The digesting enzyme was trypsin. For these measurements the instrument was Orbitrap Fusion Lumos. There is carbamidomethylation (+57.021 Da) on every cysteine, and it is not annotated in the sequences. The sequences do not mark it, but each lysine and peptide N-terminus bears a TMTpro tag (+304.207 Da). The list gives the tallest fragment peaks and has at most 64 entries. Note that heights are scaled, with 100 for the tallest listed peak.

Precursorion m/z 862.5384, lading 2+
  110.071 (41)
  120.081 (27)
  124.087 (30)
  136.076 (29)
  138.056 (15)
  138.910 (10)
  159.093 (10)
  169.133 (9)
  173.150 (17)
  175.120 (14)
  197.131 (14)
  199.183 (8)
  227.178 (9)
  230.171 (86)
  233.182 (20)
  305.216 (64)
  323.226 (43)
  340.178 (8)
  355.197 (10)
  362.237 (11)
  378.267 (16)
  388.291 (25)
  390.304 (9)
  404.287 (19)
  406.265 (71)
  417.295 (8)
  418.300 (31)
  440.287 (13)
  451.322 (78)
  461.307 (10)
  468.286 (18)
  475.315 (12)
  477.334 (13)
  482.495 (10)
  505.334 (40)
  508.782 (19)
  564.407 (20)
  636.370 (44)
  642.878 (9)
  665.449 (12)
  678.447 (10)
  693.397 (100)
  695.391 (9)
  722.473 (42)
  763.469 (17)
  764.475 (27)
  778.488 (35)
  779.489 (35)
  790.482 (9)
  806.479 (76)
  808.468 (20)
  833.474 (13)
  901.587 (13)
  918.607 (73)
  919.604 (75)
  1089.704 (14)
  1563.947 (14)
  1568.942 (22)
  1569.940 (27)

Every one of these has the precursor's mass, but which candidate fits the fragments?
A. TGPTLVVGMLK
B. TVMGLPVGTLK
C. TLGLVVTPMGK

TVMGLPVGTLK, candidate B. b and y ions with a match: 3 for A, 10 for B and 2 for C.

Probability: 0.99
What each peak is: y1 +K (451.322); y2 +L (564.407); y3 +T (665.449); y4 +G (722.473); y6 +PV (918.607); b1 +T (406.265); b2 +V (505.334); b3 +M (636.370); b4 +G (693.397); b5 +L (806.479); a1 (378.267); a2 (477.334); a5 (778.488); internal-PVGT (355.197); internal-PVGTL (468.286); cleaved tag (305.216); a5 isotope (779.489); y6 isotope (919.604)